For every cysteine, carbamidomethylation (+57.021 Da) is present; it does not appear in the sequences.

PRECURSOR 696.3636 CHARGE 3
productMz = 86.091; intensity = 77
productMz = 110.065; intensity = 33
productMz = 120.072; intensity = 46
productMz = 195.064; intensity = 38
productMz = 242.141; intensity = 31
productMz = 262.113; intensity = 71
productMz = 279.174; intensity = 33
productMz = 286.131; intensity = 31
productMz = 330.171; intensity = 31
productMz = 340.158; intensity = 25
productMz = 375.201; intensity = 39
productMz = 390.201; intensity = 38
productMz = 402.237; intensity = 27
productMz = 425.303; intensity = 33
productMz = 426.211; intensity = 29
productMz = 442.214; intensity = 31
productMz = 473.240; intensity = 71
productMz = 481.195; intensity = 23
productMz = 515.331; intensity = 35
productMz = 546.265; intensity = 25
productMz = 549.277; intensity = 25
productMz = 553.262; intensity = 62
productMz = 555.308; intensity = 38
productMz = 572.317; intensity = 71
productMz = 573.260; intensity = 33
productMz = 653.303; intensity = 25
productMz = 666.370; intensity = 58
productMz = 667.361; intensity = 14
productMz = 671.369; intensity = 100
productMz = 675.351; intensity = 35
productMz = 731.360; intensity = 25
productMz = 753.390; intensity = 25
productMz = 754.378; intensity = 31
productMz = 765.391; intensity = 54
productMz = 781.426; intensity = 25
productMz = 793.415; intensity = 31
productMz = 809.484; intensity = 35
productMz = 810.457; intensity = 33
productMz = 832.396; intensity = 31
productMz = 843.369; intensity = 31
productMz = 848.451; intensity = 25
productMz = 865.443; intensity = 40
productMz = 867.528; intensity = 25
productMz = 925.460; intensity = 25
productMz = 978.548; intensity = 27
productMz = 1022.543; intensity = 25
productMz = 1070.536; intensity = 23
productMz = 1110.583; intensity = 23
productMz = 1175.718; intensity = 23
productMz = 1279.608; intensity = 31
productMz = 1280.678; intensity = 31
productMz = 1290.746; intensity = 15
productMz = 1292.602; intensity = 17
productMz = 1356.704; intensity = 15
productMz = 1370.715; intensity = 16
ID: MRRQVMAALVVSGAAEQGGR, probability 0.90
PTMs: none; Calculated monoisotopic mass: 2086.0888 Da; Error: -9.5 ppm; Intensity explained: 13%; Bonds covered: 5 of 19; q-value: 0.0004; Measured neutral mass: 2086.069 Da; Order not fixed by the main ion series: R2-Q4, M6-V11, S12-A15, E16-R20
Explained peaks: y5 (546.265), y9 (832.396), y19++ (978.548), b4 (572.317), b5 (671.369)

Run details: The sample is from Homo sapiens. Conditions of this sample: strain: induced pluripotent stem cell line 606A1, passage 46; material: cell lysate. Proteins were proteolysed with trypsin. The data come from TripleTOF 5600.